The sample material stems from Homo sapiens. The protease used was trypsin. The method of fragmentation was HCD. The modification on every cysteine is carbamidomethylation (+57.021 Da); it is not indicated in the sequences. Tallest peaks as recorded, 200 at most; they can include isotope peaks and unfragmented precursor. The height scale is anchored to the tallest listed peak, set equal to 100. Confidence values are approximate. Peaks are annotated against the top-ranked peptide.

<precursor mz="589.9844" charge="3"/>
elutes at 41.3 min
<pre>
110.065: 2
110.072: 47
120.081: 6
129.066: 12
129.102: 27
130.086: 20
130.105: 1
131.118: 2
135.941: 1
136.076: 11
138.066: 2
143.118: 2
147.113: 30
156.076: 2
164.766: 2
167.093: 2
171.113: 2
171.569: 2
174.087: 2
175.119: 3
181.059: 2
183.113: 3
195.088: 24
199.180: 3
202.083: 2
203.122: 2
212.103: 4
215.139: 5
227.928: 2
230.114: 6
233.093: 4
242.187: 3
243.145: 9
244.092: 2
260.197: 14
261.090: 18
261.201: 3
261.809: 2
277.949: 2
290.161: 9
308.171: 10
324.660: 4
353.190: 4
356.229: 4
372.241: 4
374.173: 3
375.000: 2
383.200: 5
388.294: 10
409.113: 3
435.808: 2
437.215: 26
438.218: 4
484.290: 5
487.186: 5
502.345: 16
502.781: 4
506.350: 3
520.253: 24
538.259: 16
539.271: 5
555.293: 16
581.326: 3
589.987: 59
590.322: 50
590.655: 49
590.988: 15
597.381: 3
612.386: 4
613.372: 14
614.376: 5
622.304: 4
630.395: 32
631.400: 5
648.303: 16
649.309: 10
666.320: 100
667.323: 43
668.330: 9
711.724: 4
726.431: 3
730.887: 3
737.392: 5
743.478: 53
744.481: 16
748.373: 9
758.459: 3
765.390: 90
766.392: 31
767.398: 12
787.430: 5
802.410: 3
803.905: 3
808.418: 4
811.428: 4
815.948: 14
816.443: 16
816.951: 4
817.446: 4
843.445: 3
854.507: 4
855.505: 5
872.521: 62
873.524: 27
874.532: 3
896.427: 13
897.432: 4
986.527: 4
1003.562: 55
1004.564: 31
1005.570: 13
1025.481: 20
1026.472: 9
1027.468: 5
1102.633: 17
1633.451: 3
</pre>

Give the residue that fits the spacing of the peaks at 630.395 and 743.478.
A residue mass of 113.084, that of leucine or isoleucine (L/I), matches the observed gap of 113.083.

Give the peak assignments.
147.113	y1+ +K
260.197	y2+ +L
388.294	y3+ +K
630.395	y5+ +QN
743.478	y6+ +L
372.241	y6++
872.521	y7+ +E
1003.562	y8+ +M
1102.633	y9+ +V
730.887	y12++ +ETQ
787.430	y13++ +L
815.948	y14++ +G
195.088	b2+ +HG
308.171	b3+ +L
437.215	b4+ +E
538.259	b5+ +T
666.320	b6+ +Q
765.390	b7+ +V
383.200	b7++
896.427	b8+ +M
1025.481	b9+ +E
811.428	b14++
129.102	y1-H2O+
130.086	y1-NH3+
242.187	y2-H2O+
613.372	y5-NH3+
854.507	y7-H2O+
855.505	y7-NH3+
986.527	y8-NH3+
290.161	b3-H2O+
520.253	b5-H2O+
648.303	b6-H2O+
324.660	b6-H2O++
748.373	b7-NH3+
802.410	b14-H2O++
167.093	a2+
737.392	a7+
589.987	p+++
143.118	internal-GL-CO
171.113	internal-GL
212.103	internal-TQ-H2O
230.114	internal-TQ
243.145	internal-NK
261.090	internal-ME
356.229	internal-NKL
374.173	internal-MEL
484.290	internal-LQNK
110.072	imm(H)
130.105	y1-H2O+ 13C
261.201	y2+ 13C
438.218	b4+ 13C
590.322	p+++ 13C
590.655	p+++ 13C2
590.988	p+++ 13C3
614.376	y5-NH3+ 13C
631.400	y5+ 13C
649.309	b6-H2O+ 13C
667.323	b6+ 13C
668.330	b6+ 13C2
744.481	y6+ 13C
766.392	b7+ 13C
767.398	b7+ 13C2
816.443	y14++ 13C
816.951	y14++ 13C2
817.446	y14++ 13C3
873.524	y7+ 13C
874.532	y7+ 13C2
897.432	b8+ 13C
1004.564	y8+ 13C
1005.570	y8+ 13C2

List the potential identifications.
HGLETQVMELQNKLK (prob. 0.99)

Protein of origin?
Cingulin (CGN, Q9P2M7), residues 439 to 453.